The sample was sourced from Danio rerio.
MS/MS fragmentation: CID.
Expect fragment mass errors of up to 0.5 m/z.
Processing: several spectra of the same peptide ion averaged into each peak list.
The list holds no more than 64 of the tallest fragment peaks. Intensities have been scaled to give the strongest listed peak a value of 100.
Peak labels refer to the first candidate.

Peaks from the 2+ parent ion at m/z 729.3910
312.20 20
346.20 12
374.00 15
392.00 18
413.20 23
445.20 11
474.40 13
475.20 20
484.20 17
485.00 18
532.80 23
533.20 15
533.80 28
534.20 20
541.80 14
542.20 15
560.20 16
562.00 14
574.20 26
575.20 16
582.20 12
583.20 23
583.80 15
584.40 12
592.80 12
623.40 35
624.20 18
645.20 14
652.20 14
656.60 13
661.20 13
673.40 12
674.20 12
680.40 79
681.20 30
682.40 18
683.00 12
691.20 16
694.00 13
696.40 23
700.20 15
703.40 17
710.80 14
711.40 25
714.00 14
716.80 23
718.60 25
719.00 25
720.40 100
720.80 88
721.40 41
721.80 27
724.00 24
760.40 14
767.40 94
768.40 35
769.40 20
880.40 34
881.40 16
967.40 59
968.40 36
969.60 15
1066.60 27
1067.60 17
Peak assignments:
ion	m/z
y2	312.20
y3	413.20
y5	623.40
y6	680.40
y7	767.40
y8	880.40
y9	967.40
y10	1066.60
y10++	533.80
b5-H2O	560.20
b6-H2O	673.40
b7-H2O	760.40
parent-H2O++	720.40
y7 M+1	768.40
y8 M+1	881.40
y9 M+1	968.40
y10 M+1	1067.60
Peptide: EYVVSLSGPLTHR
Estimated confidence: 99%
Matched intensity: 41%
Backbone bonds with an ion: 8 of 12
Order taken from the database: E1-V3, P9-L10, H12-R13